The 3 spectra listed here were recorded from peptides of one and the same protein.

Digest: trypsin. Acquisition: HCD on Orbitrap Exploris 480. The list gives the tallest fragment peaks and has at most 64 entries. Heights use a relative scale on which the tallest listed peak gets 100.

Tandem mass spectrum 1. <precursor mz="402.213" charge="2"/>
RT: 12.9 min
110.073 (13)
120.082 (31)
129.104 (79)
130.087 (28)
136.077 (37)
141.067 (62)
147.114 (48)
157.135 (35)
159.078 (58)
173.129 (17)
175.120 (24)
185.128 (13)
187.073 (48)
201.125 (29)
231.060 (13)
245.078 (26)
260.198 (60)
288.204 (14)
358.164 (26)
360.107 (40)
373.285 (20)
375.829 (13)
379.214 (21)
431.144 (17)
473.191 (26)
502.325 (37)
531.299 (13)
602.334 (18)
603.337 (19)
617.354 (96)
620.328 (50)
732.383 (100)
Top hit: ADDEILK, 99%
Fragment matches:
110.073 (13) ?
120.082 (31) ?
129.104 (79) y(1)-H2O
130.087 (28) y(1)-NH3
136.077 (37) ?
141.067 (62) ?
147.114 (48) y(1)
157.135 (35) ?
159.078 (58) a(2)
173.129 (17) ?
175.120 (24) ?
185.128 (13) ?
187.073 (48) b(2)
201.125 (29) ?
231.060 (13) ?
245.078 (26) int DE
260.198 (60) y(2)
288.204 (14) ?
358.164 (26) int DEI
360.107 (40) int DDE
373.285 (20) y(3)
375.829 (13) ?
379.214 (21) ?
431.144 (17) b(4)
473.191 (26) int DDEI
502.325 (37) y(4)
531.299 (13) ?
602.334 (18) ?
603.337 (19) ?
617.354 (96) y(5)
620.328 (50) ?
732.383 (100) y(6)

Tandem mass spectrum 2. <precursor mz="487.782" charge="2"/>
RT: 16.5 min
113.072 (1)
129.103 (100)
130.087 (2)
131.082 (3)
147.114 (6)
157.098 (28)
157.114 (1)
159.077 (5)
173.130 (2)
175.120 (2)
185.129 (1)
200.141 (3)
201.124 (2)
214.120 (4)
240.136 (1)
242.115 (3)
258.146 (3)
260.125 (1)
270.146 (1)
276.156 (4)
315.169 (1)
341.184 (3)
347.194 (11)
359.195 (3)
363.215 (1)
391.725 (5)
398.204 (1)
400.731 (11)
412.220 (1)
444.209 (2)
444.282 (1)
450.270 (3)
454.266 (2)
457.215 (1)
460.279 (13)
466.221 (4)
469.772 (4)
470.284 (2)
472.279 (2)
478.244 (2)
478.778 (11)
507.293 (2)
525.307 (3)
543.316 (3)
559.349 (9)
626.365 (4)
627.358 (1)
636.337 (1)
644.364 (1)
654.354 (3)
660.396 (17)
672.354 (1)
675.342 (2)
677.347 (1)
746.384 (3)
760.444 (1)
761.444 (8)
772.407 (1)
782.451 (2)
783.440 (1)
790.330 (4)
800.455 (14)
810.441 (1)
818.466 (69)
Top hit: GVGTTVLAEK, 99%
Fragment matches:
113.072 (1) ?
129.103 (100) a(2)
130.087 (2) y(1)-NH3
131.082 (3) int GT-CO
147.114 (6) y(1)
157.098 (28) b(2)
157.114 (1) ?
159.077 (5) int GT
173.130 (2) int TV-CO
175.120 (2) ?
185.129 (1) int LA
200.141 (3) ?
201.124 (2) int TV
214.120 (4) b(3)
240.136 (1) ?
242.115 (3) int GTT-H2O
258.146 (3) y(2)-H2O
260.125 (1) int GTT
270.146 (1) ?
276.156 (4) y(2)
315.169 (1) b(4)
341.184 (3) ?
347.194 (11) y(3)
359.195 (3) int VGTT
363.215 (1) ?
391.725 (5) ?
398.204 (1) b(5)-H2O
400.731 (11) y(8)-H2O(2+)
412.220 (1) ?
444.209 (2) ?
444.282 (1) ?
450.270 (3) y(9)-H2O(2+)
454.266 (2) ?
457.215 (1) ?
460.279 (13) y(4)
466.221 (4) ?
469.772 (4) ?
470.284 (2) ?
472.279 (2) ?
478.244 (2) ?
478.778 (11) p-H2O(2+)
507.293 (2) ?
525.307 (3) ?
543.316 (3) ?
559.349 (9) y(5)
626.365 (4) ?
627.358 (1) ?
636.337 (1) ?
644.364 (1) ?
654.354 (3) ?
660.396 (17) y(6)
672.354 (1) ?
675.342 (2) ?
677.347 (1) ?
746.384 (3) ?
760.444 (1) ?
761.444 (8) y(7)
772.407 (1) ?
782.451 (2) ?
783.440 (1) ?
790.330 (4) ?
800.455 (14) y(8)-H2O
810.441 (1) b(9)-H2O
818.466 (69) y(8)

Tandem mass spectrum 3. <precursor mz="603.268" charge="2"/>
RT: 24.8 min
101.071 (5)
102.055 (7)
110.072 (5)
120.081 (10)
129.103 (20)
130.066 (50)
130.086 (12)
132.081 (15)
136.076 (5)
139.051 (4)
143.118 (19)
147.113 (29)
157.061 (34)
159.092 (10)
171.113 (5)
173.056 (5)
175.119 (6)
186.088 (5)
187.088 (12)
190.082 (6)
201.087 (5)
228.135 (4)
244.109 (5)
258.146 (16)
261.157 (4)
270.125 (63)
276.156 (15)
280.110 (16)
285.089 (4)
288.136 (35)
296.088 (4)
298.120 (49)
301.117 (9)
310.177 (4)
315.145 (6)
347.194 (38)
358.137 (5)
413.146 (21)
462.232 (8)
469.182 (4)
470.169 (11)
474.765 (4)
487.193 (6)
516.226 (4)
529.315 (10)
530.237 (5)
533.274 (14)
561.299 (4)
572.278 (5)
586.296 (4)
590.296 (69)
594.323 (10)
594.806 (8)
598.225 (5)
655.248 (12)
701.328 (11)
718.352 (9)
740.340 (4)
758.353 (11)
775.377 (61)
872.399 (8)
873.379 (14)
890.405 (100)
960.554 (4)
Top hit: EWDGQGWAEK, 99%
Fragment matches:
101.071 (5) imm. Q
102.055 (7) a(1)
110.072 (5) ?
120.081 (10) ?
129.103 (20) y(1)-H2O
130.066 (50) ?
130.086 (12) y(1)-NH3
132.081 (15) ?
136.076 (5) ?
139.051 (4) ?
143.118 (19) ?
147.113 (29) y(1)
157.061 (34) ?
159.092 (10) imm. W
171.113 (5) ?
173.056 (5) int DG
175.119 (6) ?
186.088 (5) int GQ
187.088 (12) ?
190.082 (6) ?
201.087 (5) int AE
228.135 (4) ?
244.109 (5) int GW
258.146 (16) y(2)-H2O
261.157 (4) ?
270.125 (63) ?
276.156 (15) y(2)
280.110 (16) ?
285.089 (4) ?
288.136 (35) a(2)
296.088 (4) ?
298.120 (49) b(2)-H2O
301.117 (9) int DGQ
310.177 (4) ?
315.145 (6) int GWA
347.194 (38) y(3)
358.137 (5) int DGQG
413.146 (21) b(3)-H2O
462.232 (8) ?
469.182 (4) ?
470.169 (11) b(4)-H2O
474.765 (4) ?
487.193 (6) int WDGQ
516.226 (4) ?
529.315 (10) ?
530.237 (5) y(9)-NH3(2+)
533.274 (14) y(4)
561.299 (4) ?
572.278 (5) ?
586.296 (4) ?
590.296 (69) y(5)
594.323 (10) ?
594.806 (8) ?
598.225 (5) b(5)-H2O
655.248 (12) b(6)-H2O
701.328 (11) y(6)-NH3
718.352 (9) y(6)
740.340 (4) ?
758.353 (11) y(7)-NH3
775.377 (61) y(7)
872.399 (8) y(8)-H2O
873.379 (14) y(8)-NH3
890.405 (100) y(8)
960.554 (4) ?

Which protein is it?
Dihydroxyacetone kinase subunit DhaK (C3Y92_15460, A0A4P6HQT4, Solidesulfovibrio carbinolicus).

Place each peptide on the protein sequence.
GVGTTVLAEK (149-158), EWDGQGWAEK (254-263), ADDEILK (333-339).

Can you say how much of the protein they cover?
Out of 352 residues, 27; that is 8%.